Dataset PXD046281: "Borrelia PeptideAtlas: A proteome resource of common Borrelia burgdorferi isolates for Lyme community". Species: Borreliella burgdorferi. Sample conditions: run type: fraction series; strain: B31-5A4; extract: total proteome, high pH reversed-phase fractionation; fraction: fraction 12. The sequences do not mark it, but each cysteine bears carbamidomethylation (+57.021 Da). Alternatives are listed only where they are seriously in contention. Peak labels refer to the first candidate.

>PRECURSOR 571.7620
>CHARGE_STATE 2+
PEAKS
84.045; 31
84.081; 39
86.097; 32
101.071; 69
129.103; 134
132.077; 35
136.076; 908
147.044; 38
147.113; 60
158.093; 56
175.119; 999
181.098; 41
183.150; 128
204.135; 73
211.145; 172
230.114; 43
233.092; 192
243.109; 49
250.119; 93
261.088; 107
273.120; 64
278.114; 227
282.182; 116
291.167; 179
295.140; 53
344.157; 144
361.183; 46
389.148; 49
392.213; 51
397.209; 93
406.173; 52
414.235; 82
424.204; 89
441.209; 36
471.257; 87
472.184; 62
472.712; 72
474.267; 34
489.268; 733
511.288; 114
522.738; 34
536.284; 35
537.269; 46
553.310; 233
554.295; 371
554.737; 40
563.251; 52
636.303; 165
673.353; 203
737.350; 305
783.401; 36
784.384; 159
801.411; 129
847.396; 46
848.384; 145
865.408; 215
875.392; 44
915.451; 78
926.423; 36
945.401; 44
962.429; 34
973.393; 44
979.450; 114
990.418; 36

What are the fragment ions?
147.113  y1 +K
204.135  y2 +G
291.167  y3 +S
392.213  y4 +T
489.268  y5 +P
636.303  y6 +M(ox)
737.350  y7 +T
865.408  y8 +Q
979.450  y9 +N
278.114  b2 +YN
406.173  b3 +Q
129.103  y1-H2O
471.257  y5-H2O
673.353  y7-CH4SO
801.411  y8-CH4SO
847.396  y8-H2O
848.384  y8-NH3
424.204  y8-H2O++
915.451  y9-CH4SO
962.429  y9-NH3
261.088  b2-NH3
389.148  b3-NH3
875.392  b8-CH4SO
250.119  a2
563.251  precursor-NH3++
230.114  internal-QT
243.109  internal-NQ
344.157  internal-NQT
84.045  immonium Q-NH3
84.081  immonium K-NH3
101.071  immonium Q
136.076  immonium Y

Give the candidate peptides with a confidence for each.
YNQTM(ox)PTSGK
Certainty: 0.99